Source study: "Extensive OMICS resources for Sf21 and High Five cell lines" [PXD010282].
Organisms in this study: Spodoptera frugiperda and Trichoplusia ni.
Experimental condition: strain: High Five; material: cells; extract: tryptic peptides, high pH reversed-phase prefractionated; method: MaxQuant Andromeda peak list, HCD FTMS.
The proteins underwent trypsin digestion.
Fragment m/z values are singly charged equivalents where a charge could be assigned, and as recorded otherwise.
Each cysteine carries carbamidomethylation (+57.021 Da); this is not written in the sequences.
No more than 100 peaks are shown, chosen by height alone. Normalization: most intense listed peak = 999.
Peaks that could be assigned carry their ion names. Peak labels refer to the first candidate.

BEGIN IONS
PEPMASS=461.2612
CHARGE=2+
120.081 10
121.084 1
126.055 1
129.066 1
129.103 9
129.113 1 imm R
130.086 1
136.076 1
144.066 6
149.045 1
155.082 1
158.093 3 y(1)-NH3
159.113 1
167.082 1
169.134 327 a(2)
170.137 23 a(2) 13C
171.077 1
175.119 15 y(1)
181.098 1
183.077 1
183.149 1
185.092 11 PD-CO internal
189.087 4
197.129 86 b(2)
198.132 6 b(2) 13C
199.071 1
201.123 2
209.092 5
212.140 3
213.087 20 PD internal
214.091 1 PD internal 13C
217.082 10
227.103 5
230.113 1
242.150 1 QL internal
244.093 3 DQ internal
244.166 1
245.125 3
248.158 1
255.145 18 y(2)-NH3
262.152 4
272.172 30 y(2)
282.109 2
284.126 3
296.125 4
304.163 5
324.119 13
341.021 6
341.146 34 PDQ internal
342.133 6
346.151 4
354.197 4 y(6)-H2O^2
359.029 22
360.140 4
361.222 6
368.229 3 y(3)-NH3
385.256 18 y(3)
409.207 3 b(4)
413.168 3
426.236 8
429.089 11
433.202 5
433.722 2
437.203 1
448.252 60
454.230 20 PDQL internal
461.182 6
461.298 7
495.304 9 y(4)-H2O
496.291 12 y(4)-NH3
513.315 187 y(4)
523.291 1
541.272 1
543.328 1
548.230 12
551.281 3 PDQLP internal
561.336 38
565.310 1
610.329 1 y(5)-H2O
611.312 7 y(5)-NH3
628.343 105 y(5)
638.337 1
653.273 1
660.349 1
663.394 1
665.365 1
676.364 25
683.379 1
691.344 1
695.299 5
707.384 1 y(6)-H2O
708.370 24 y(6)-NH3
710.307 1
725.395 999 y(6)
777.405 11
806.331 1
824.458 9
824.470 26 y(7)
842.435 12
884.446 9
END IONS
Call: PVPDQLPR
Reliability: 99%
PTMs: none
Molecular formula: C41H68N12O12
Monoisotopic mass: 920.5080 Da
Explained intensity: 84%
Cleavages seen: 7 of 7
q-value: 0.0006
Taxon: Trichoplusia ni
Observed mass: 920.508 Da